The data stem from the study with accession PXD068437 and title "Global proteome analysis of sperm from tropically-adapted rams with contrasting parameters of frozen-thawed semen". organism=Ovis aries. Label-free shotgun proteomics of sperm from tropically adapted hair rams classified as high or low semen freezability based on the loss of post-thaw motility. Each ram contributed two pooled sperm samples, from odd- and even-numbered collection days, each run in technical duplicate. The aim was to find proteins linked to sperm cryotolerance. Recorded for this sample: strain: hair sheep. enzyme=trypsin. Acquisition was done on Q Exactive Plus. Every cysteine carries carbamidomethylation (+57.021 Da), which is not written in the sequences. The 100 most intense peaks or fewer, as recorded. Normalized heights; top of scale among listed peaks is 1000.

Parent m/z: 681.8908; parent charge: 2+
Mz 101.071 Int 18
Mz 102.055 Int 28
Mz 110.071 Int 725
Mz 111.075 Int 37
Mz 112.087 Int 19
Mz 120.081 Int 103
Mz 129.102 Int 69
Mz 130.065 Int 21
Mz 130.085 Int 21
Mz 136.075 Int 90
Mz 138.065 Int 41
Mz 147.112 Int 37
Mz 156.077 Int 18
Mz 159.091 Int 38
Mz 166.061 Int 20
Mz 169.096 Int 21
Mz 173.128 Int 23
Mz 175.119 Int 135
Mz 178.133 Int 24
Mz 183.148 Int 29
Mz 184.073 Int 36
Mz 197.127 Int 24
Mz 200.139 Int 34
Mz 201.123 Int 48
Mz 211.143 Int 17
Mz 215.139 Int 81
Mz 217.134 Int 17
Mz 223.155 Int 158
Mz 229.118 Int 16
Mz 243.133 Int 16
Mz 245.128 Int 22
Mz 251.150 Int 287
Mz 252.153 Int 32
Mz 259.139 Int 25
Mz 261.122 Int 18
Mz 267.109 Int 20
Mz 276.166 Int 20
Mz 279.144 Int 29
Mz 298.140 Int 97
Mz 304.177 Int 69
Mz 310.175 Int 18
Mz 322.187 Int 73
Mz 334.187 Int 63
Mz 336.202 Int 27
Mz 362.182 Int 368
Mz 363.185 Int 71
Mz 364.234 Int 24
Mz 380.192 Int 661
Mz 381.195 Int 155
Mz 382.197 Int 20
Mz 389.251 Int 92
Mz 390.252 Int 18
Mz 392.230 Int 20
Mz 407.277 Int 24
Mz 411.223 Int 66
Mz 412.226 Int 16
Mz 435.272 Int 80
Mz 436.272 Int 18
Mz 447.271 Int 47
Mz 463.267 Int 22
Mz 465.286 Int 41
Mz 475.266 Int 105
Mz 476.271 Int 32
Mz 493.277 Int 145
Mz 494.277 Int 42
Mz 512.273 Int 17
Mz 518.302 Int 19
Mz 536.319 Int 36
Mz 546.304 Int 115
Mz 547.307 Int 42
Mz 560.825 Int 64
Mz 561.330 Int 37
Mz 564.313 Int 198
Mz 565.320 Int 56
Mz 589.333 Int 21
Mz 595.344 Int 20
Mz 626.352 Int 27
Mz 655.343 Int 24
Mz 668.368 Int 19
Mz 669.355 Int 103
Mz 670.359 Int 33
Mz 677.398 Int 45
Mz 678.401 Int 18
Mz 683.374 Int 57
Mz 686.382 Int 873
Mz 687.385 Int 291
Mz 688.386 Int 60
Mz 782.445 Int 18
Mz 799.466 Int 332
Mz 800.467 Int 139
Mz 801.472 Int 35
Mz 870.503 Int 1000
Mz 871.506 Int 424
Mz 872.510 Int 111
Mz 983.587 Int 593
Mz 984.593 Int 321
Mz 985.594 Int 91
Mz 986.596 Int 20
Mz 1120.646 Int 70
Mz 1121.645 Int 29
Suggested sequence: ELHLAIPAEITR - 99%
Formula: C61H103N17O18
Explained intensity: 88%
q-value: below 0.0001
Precursor neutral mass: 1361.767 Da
Marked peaks: 175.119 -> y1+ | 276.166 -> y2+ | 389.251 -> y3+ | 589.333 -> y5+ | 686.382 -> y6+ | 799.466 -> y7+ | 870.503 -> y8+ | 983.587 -> y9+ | 1120.646 -> y10+ | 560.825 -> y10++ | 243.133 -> b2+ | 380.192 -> b3+ | 493.277 -> b4+ | 564.313 -> b5+ | 677.398 -> b6+ | 259.139 -> y2-NH3+ | 668.368 -> y6-H2O+ | 669.355 -> y6-NH3+ | 782.445 -> y7-NH3+ | 362.182 -> b3-H2O+ | 475.266 -> b4-H2O+ | 546.304 -> b5-H2O+ | 102.055 -> a1+ | 215.139 -> a2+ | 536.319 -> a5+ | 169.096 -> internal PA | 183.148 -> internal IP-CO | 211.143 -> internal IP | 223.155 -> internal LH-CO | 251.150 -> internal LH | 298.140 -> internal PAE | 322.187 -> internal HLA | 364.234 -> internal LHL | 411.223 -> internal IPAE | 435.272 -> internal LHLA | 512.273 -> internal PAEIT | 110.071 -> immonium H | 112.087 -> immonium R-NH3 | 111.075 -> immonium H iso1 | 252.153 -> internal LH iso1 | 363.185 -> b3-H2O+ iso1 | 381.195 -> b3+ iso1 | 382.197 -> b3+ iso2 | 390.252 -> y3+ iso1 | 412.226 -> internal IPAE iso1 | 436.272 -> internal LHLA iso1 | 476.271 -> b4-H2O+ iso1 | 494.277 -> b4+ iso1 | 547.307 -> b5-H2O+ iso1 | 561.330 -> y10++ iso1 | 565.320 -> b5+ iso1 | 670.359 -> y6-NH3+ iso1 | 678.401 -> b6+ iso1 | 687.385 -> y6+ iso1 | 688.386 -> y6+ iso2 | 800.467 -> y7+ iso1 | 801.472 -> y7+ iso2 | 871.506 -> y8+ iso1 | 872.510 -> y8+ iso2 | 984.593 -> y9+ iso1 | 985.594 -> y9+ iso2 | 986.596 -> y9+ iso3 | 1121.645 -> y10+ iso1